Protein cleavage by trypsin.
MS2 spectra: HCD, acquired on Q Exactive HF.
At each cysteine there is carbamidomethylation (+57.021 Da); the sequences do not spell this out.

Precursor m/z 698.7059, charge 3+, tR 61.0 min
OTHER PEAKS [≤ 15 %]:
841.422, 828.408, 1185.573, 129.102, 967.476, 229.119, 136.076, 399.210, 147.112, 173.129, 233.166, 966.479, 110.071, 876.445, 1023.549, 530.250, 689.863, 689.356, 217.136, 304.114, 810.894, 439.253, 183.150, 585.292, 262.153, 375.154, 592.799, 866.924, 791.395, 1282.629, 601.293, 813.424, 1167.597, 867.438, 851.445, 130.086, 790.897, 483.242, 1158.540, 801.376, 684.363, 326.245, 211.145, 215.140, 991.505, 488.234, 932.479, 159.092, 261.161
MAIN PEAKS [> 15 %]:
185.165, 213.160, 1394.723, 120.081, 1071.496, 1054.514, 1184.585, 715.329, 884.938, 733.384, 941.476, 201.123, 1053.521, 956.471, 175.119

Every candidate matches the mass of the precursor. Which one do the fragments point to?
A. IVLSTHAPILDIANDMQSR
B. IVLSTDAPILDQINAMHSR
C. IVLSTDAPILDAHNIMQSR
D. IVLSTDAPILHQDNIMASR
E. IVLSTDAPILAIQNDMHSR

The peptide is IVLSTDAPILDQINAMHSR (B). Matching b and y ions: 8 for A, 19 for B, 14 for C, 13 for D and 15 for E.

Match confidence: 99%
Peak assignments: 110.071 = imm. H | 173.129 = int(LS-CO) | 175.119 = y1 | 183.150 = int(PI-CO) | 185.165 = a2 | 201.123 = int(LS) | 211.145 = int(PI) | 213.160 = b2 | 229.119 = int(LD) | 262.153 = y2 | 304.114 = int(STD) | 326.245 = b3 | 375.154 = int(STDA) | 399.210 = y3 | 439.253 = int(PILD) | 530.250 = y4 | 592.799 = y10++ | 601.293 = y5 | 689.356 = y12-NH3++ | 689.863 = y12-NH3++ iso1 | 715.329 = y6 | 733.384 = y13++ | 790.897 = y14++ | 791.395 = y14++ iso1 | 828.408 = y7 | 841.422 = y15++ | 884.938 = y16++ | 932.479 = y17-H2O++ | 941.476 = y17++ | 956.471 = y8 | 1071.496 = y9 | 1184.585 = y10 | 1394.723 = y12